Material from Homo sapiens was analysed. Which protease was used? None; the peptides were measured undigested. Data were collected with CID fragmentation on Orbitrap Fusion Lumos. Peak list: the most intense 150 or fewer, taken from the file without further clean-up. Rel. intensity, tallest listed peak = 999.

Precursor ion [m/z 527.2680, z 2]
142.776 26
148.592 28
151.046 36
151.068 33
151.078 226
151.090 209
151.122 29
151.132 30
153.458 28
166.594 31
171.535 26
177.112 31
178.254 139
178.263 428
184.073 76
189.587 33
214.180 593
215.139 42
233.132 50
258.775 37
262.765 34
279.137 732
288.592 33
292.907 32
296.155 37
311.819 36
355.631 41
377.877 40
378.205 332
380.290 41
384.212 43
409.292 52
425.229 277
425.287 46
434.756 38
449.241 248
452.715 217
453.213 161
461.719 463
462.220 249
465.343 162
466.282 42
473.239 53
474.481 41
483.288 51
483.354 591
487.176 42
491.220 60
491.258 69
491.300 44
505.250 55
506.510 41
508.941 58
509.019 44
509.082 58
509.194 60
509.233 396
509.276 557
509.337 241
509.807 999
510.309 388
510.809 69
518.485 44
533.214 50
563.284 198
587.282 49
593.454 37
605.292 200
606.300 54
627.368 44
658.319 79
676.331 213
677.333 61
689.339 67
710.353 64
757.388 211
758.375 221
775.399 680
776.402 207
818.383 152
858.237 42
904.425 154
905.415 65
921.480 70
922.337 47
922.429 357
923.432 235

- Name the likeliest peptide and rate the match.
  ETIFNAVM[+15.9949]L
Confidence: 99%
Other contenders: -

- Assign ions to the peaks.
  215.139 [y2-CH4SO], 279.137 [y2], 378.205 [y3], 449.241 [y4], 473.239 [b4-H2O], 563.284 [y5], 587.282 [b5-H2O], 605.292 [b5], 606.300 [b5 iso1], 658.319 [b6-H2O], 676.331 [b6], 677.333 [b6 iso1], 710.353 [y6], 757.388 [b7-H2O], 758.375 [b7-NH3], 775.399 [b7], 776.402 [b7 iso1], 904.425 [b8-H2O], 905.415 [b8-NH3], 922.429 [b8], 923.432 [b8 iso1]